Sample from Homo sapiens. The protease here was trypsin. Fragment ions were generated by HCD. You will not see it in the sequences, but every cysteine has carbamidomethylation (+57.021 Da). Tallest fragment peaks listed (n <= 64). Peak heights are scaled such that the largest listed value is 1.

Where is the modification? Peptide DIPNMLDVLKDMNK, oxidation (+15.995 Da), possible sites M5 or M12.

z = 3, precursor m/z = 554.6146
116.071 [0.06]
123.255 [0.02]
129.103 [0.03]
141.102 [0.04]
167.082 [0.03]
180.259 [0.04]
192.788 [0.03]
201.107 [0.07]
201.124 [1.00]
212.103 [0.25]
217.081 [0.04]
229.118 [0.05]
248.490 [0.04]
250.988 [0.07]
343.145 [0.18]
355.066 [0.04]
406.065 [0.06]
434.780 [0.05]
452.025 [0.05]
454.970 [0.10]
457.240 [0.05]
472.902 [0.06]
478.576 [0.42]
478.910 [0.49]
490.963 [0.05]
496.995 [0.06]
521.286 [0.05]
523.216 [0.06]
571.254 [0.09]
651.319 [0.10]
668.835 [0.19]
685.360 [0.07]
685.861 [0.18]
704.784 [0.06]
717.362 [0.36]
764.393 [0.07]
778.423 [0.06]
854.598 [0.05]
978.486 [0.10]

The site is M12, and the peptide is written DIPNMLDVLKDM(+15.99)NK. Checked against b5 at 571.254, y5 at 651.319 and y8 at 978.486: M12 fits, no fit for M5.

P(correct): 99%
Peak identities:
* 129.103 = y1-H2O
* 201.124 = a2
* 212.103 = internal PN
* 229.118 = b2
* 343.145 = internal PNM
* 478.576 = y12+++
* 478.910 = y12+++ isotope
* 523.216 = y4
* 571.254 = b5
* 651.319 = y5
* 668.835 = y11++
* 685.360 = y12-CH4SO++
* 717.362 = y12++
* 764.393 = y6
* 978.486 = y8